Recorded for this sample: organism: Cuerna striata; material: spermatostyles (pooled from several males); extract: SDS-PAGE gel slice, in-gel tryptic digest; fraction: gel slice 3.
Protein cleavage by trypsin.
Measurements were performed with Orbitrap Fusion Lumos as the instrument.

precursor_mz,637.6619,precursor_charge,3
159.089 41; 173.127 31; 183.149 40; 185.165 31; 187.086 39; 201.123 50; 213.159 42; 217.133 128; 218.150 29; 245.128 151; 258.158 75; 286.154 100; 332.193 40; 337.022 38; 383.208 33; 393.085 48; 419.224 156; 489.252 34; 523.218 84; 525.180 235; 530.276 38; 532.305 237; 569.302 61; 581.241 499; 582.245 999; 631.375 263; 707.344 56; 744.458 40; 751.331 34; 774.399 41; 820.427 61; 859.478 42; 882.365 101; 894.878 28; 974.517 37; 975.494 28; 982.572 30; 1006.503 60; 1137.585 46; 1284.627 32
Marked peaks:
* 218.150 = y2 +AK
* 332.193 = y3 +N
* 419.224 = y4 +S
* 532.305 = y5 +L
* 631.375 = y6 +V
* 744.458 = y7 +I
* 859.478 = y8 +D
* 974.517 = y9 +D
* 1137.585 = y10 +Y
* 569.302 = y10++
* 1284.627 = y11 +F
* 286.154 = b2 +VW
* 383.208 = b3 +P
* 530.276 = b4 +F
* 774.399 = b6 +PF
* 201.123 = y2-NH3
* 258.158 = a2
* 489.252 = int. PFPF
* 523.218 = int. PFYD
* 751.331 = int. PFYDDI
Candidates, best first: {"VWPFPFYDDIVLSNAK": 0.99}
Chemical formula: C94H131N19O24; Calculated mass: 1909.9614 Da; Bond coverage: 13 of 15; Protein: Cytosol aminopeptidase (g.14109, A0A1B6FE83); Position in protein: 438-453; Observed mass: 1909.964 Da; Order not shown by the fragments: V1-W2, A15-K16